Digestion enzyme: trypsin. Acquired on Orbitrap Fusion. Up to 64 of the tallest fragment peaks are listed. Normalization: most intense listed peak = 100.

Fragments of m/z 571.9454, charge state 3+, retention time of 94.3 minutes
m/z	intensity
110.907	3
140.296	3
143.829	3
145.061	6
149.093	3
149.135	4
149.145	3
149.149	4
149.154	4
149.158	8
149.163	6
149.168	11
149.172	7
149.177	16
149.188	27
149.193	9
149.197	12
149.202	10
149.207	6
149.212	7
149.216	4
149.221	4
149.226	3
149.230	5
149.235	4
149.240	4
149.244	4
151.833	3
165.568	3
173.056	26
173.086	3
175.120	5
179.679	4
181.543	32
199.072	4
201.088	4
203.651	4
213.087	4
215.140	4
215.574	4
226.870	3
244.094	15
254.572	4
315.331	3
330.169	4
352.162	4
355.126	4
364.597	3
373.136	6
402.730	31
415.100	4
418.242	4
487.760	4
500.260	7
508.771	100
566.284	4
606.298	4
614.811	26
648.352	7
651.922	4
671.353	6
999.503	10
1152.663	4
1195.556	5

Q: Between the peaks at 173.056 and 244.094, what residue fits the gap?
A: Gap 71.038: alanine (A), residue mass 71.037.

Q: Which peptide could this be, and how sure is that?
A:
1. DGAELPDPDRMVVSGR	0.99

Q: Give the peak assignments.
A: 145.061 = a2, 173.056 = b2, 175.120 = y1, 201.088 = internal AE, 213.087 = internal PD, 244.094 = b3, 355.126 = b4-H2O, 373.136 = b4, 402.730 = y7²⁺, 418.242 = y4, 500.260 = y9-NH3²⁺, 508.771 = y9²⁺, 566.284 = y10²⁺, 606.298 = y11-NH3²⁺, 614.811 = y11²⁺, 648.352 = y6, 671.353 = y12²⁺, 999.503 = y9-NH3

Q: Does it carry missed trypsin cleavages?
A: Cleavage did not occur after R10; the total is 1.

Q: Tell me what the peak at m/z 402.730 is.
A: m/z 402.730 represents y7²⁺, namely the last 7 residues (RMVVSGR), charge 2+.

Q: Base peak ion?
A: You are looking at y9²⁺ at m/z 508.771, which corresponds to the last 9 residues (PDRMVVSGR), charge 2+.

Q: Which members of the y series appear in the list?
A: y1, y4, y6, y7, y9, y10, y11 and y12.